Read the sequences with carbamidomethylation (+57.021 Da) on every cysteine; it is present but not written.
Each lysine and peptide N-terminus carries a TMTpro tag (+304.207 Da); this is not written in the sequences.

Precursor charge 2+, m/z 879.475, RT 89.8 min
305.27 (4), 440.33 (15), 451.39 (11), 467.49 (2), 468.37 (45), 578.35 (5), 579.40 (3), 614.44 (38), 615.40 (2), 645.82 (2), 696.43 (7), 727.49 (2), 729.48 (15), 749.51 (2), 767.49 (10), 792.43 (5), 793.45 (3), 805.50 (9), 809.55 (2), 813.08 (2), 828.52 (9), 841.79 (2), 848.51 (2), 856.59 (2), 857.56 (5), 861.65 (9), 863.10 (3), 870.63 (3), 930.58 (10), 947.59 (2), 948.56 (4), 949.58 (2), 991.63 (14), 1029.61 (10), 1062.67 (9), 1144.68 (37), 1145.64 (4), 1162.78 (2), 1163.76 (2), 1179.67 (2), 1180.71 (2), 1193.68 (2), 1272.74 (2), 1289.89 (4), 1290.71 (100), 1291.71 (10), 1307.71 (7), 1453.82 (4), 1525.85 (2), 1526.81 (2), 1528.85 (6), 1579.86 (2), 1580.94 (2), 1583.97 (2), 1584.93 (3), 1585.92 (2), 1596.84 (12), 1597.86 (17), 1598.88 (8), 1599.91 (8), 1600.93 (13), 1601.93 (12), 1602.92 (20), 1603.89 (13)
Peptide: YPMAYVDYK
Confidence: high
Could also be: nothing close
Modifications: only the fixed ones
Molecular formula: C71[13C]14H126N12[15N]4O21S
Calculated mass: 1756.9355 Da
Bonds covered: 8 of 8
Protein: Mitochondrial import receptor subunit TOM34 (TOMM34, Q15785)
Organism: Homo sapiens
Precursor neutral mass: 1756.935 Da
Stretches of unproven order: none
Identified fragments:
ion	m/z
a1	440.33
y1	451.39
b1	468.37
y2	614.44
y2 iso1	615.40
y8^2	645.82
b3	696.43
y3	729.48
b4-H2O	749.51
b4	767.49
y4	828.52
precursor-H2O^2	870.63
b5	930.58
y5	991.63
b6	1029.61
y6	1062.67
b7	1144.68
b7 iso1	1145.64
y7	1193.68
y8-H2O	1272.74
y8	1290.71
y8 iso1	1291.71
b8	1307.71

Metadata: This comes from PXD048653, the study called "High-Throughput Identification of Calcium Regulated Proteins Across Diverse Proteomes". Taxon: Homo sapiens. HEK293T lysate mixed with EGTA, CaCl2, MgCl2 or both, heated 42-62 °C, soluble fraction collected; reduced, alkylated, SP3 cleanup, LysC/trypsin digestion, TMTpro labelling, fractionation; Orbitrap Eclipse LC-MS/MS. Conditions of this sample: strain: HEK293T; material: cell lysate, soluble fraction after heating; treatment: thermal gradient 42-62 °C (PISA); fraction: 2. Peptides were generated by digestion with trypsin. Instrument and fragmentation method: Orbitrap Eclipse, CID. Fragment m/z values are accurate only to about 0.5.